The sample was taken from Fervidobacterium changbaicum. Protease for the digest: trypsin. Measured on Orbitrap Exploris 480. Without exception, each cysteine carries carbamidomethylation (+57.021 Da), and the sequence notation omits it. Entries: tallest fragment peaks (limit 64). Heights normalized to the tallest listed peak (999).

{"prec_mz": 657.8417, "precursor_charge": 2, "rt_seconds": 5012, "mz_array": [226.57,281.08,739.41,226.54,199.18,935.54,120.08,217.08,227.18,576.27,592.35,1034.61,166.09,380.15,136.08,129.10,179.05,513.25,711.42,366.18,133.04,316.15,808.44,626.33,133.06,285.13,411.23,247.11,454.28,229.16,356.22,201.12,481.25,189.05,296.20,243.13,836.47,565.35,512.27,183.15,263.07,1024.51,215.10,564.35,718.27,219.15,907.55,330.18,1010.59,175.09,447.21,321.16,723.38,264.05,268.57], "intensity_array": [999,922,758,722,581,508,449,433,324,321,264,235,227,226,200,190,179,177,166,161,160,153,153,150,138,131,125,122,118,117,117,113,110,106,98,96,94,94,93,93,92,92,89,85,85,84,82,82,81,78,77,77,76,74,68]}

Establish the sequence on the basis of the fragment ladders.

Precursor m/z = 657.8417, charge = 2+, neutral mass = 1313.669 Da.

y series from the C-terminal end, starting value H2O + H+ (19.018):
y2 281.08: +262.06 = perhaps D + M(+15.99), or M + M (order unknown)
y3 380.15: +99.07 = V
y5 576.27: +196.12 = perhaps P + V (order unknown)
Last y ion to whole peptide (MH+): 738.41 = residues left unassigned

b series | from N-terminus | start H+ (1.007):
b2 227.18: +226.17 = maybe L/I + L/I
b3 356.22: +129.04 = E
b5 592.35: +236.13 = perhaps H + V (order unknown)
b6 739.41: +147.06 = F
b7 836.47: +97.06 = P
b8 935.54: +99.07 = V
b9 1034.61: +99.07 = V
What remains between the final b ion and the whole peptide (MH+, less water)? 262.06 = perhaps D + M(+15.99) (order unknown)

From these steps alone: <gap 226.17>E<gap 236.13>FPVV<gap 262.06>.

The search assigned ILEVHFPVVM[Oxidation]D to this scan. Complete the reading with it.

IL accounts for the 226.17 gap (calc. 226.168).
VH accounts for the 236.13 gap (calc. 236.127).
M[Oxidation]D accounts for the 262.06 gap (calc. 262.062).
The peptide's calculated mass is 1313.669 Da.

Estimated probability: 0.99
Ion assignments: 120.08 -> imm. F, 199.18 -> a2, 217.08 -> y2-CH4SO, 227.18 -> b2, 243.13 -> internal-LE, 247.11 -> internal-VM[Oxidation], 263.07 -> y2-H2O, 281.08 -> y2, 285.13 -> internal-HF, 296.20 -> internal-PVV, 316.15 -> y3-CH4SO, 356.22 -> b3, 366.18 -> internal-EVH, 380.15 -> y3, 481.25 -> internal-VHFP, 564.35 -> a5, 576.27 -> y5, 592.35 -> b5, 711.42 -> a6, 739.41 -> b6, 836.47 -> b7, 907.55 -> a8, 935.54 -> b8, 1024.51 -> y9-CH4SO, 1034.61 -> b9